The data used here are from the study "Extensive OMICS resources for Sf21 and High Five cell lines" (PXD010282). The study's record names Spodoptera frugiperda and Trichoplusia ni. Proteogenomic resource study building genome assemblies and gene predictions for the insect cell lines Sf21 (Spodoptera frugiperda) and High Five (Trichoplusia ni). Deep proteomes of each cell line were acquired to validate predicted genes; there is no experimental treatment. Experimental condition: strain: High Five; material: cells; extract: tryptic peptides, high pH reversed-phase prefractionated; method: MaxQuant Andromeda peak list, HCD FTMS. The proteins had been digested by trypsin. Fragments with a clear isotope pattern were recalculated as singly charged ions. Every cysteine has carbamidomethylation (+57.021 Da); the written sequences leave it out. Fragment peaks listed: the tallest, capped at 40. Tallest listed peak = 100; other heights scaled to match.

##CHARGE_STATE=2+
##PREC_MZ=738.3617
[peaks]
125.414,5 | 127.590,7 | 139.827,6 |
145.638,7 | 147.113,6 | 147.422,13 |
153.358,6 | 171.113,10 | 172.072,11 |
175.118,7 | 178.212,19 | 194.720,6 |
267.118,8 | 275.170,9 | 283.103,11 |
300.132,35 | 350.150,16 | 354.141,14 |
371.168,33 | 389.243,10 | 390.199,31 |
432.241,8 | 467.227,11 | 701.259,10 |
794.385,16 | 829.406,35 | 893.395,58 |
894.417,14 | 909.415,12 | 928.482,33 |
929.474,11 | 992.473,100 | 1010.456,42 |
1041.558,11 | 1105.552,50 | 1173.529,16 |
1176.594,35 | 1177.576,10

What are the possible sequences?
GNQALVNM[Oxidation]EIDGAK
Confidence in the match: 0.99
Close rivals: -

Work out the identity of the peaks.
- 992.473: y9
- 1105.552: y10
- 829.406: y8-CH4SO
- 300.132: b3
- 1176.594: y11
- 371.168: b4
- 390.199: y4
- 354.141: b4-NH3
- 1041.558: y10-CH4SO
- 467.227: b5-NH3
- 172.072: b2
- 283.103: b3-NH3
- 275.170: y3
- 147.113: y1

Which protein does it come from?
von Willebrand factor A domain-containing protein 8 (LOC113501696, A0A7E5WDE9, Trichoplusia ni), residues 368 to 381.